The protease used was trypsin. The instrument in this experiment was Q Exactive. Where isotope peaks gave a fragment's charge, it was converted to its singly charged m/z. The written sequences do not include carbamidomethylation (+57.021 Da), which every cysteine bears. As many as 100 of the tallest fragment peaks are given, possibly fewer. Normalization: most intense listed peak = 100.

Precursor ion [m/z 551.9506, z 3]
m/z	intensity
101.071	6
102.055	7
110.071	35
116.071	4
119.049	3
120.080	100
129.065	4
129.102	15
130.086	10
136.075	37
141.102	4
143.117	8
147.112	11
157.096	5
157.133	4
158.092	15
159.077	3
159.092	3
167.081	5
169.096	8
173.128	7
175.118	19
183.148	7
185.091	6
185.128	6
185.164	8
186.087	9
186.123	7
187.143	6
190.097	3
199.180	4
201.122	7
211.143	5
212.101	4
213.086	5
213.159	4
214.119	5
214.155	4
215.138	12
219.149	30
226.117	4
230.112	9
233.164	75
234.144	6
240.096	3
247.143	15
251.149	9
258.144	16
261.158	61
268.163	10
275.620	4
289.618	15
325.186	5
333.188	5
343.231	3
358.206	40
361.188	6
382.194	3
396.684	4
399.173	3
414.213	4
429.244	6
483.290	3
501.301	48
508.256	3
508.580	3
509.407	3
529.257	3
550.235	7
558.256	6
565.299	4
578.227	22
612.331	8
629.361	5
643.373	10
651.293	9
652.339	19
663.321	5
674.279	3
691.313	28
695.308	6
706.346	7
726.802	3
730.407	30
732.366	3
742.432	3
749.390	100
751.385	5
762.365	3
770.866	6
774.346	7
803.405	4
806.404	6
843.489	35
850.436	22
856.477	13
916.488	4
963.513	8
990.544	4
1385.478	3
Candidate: LPDNNHLTPSLNYR
Match probability: 0.99
Mods: none
Mass error: +1.8 ppm
Matched intensity: 28%
Residues whose order the peaks leave open: D3-H6, L11-Y13
Marked peaks: 110.07 -> imm(H), 136.08 -> imm(Y), 158.09 -> y(1)-NH3, 175.12 -> y(1), 183.15 -> a(2), 211.14 -> b(2), 565.30 -> y(4), 578.23 -> internal PDNNH, 652.34 -> y(5), 663.32 -> a(6), 674.28 -> b(6)-NH3, 691.31 -> b(6), 732.37 -> y(6)-NH3, 749.39 -> y(6), 762.37 -> y(13)-NH3^2+, 770.87 -> y(13)^2+, 850.44 -> y(7), 963.51 -> y(8)